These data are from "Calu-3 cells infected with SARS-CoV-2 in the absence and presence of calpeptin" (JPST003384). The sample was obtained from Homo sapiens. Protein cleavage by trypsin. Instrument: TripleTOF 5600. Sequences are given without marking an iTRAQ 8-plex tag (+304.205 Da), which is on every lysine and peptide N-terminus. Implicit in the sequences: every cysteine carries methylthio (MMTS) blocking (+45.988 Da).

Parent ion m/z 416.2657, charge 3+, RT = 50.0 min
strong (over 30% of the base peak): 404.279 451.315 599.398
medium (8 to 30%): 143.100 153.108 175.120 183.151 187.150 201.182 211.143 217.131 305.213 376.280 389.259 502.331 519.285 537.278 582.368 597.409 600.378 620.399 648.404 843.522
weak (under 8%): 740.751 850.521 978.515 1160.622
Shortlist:
* VPFPLTLR | very likely, 95%
PTMs: only the fixed ones | Monoisotopic mass: 1245.7752 Da | Error: +0.1 ppm | Share of listed intensity explained: 61% | Bond coverage: 4 of 7 | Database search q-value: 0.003 | Source protein: ER membrane protein complex subunit 3 (EMC3, Q9P0I2) | Residues the ladder does not order: P2-F3, L5-L7
Peak annotations: y(1) = 175.120, y(4) = 502.331, y(5) = 599.398, y(7) = 843.522, b(1) = 404.279, b(3) = 648.404, y(5)-NH3 = 582.368, a(1) = 376.280, a(3) = 620.399, internal-PL-CO = 183.151, internal-PL = 211.143, cleaved tag = 305.213